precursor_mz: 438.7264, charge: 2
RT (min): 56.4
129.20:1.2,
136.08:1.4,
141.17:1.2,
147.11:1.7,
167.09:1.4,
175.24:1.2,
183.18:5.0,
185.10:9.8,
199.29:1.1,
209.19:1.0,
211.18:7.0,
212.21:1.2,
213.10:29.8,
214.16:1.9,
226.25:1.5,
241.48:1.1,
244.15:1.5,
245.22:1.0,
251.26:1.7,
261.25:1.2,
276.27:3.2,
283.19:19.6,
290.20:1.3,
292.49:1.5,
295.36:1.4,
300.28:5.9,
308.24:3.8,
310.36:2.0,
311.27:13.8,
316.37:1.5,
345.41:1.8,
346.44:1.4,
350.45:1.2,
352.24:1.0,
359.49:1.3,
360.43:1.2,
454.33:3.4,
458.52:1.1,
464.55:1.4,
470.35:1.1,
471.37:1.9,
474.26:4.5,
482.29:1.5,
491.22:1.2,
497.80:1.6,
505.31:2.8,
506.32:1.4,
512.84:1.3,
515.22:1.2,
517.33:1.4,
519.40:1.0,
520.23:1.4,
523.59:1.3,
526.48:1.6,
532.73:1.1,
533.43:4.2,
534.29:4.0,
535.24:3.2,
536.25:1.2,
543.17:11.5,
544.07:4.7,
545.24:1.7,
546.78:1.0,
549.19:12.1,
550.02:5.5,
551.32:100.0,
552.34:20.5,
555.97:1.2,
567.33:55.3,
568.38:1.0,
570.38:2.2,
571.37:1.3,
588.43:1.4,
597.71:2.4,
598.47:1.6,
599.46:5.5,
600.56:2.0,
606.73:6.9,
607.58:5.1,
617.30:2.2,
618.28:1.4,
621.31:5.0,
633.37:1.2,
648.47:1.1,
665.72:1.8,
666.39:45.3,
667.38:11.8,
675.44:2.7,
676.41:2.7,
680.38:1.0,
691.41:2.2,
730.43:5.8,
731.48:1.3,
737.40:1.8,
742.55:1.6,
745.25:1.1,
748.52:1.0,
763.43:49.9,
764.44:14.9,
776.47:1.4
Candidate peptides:
  LPDPSGYK (prob. 0.99)
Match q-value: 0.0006
Protein: FHA domain-containing protein (B9G79_15955, A0A1Z3NBW1)
Protein positions: 542-549
Taxon: Bdellovibrio bacteriovorus
Neutral mass: 875.438 Da
Peak assignments: a2+ = 183.18; b2+ = 211.18; y5++ = 276.27; b3-H2O+ = 308.24; y2+ = 310.36; y4+ = 454.33; b6-H2O+ = 549.19; b6-H2O+ iso1 = 550.02; y5+ = 551.32; y5+ iso1 = 552.34; b6+ = 567.33; b6+ iso1 = 568.38; y6+ = 666.39; y6+ iso1 = 667.38; b7+ = 730.43; b7+ iso1 = 731.48; y7+ = 763.43; y7+ iso1 = 764.44

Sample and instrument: Conditions of this sample: organism: Bdellovibrio bacteriovorus; material: cells; extract: sucrose gradient top fraction (soluble cytosolic proteins); method: LTQ Orbitrap Velos, CID, 120 min stepped gradient. Protease used: trypsin. Fragmentation = CID. Expect fragment mass errors of up to 0.5 m/z.